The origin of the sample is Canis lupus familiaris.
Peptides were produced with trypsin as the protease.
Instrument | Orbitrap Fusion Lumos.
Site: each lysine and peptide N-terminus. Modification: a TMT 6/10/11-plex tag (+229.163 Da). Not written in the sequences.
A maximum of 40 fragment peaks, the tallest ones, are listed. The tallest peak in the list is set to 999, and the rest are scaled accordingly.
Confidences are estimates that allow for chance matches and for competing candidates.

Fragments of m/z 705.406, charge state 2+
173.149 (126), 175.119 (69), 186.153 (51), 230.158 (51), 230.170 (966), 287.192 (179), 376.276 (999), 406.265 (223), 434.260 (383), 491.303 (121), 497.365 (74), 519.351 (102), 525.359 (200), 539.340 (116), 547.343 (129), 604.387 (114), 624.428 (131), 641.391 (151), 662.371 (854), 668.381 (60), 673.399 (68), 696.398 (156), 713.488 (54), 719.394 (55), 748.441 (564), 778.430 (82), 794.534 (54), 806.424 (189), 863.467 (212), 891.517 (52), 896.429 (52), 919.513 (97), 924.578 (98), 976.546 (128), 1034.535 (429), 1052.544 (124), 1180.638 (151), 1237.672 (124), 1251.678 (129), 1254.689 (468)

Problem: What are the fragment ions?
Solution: 376.276 (y1 +K) | 491.303 (y2 +D) | 604.387 (y3 +L) | 748.441 (y5 +GS) | 863.467 (y6 +D) | 976.546 (y7 +L) | 287.192 (b1 +G) | 434.260 (b2 +F) | 547.343 (b3 +L) | 662.371 (b4 +D) | 719.394 (b5 +G) | 806.424 (b6 +S) | 919.513 (b7 +L) | 1034.535 (b8 +D) | 406.265 (a2) | 519.351 (a3) | 778.430 (a6) | 891.517 (a7) | 696.398 (precursor-18^2) | 230.170 (tag ion)

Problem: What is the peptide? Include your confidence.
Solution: {"GFLDGSLDK": "99%"}

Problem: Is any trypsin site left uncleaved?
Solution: None.

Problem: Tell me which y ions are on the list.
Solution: y1, y2, y3, y5, y6 and y7.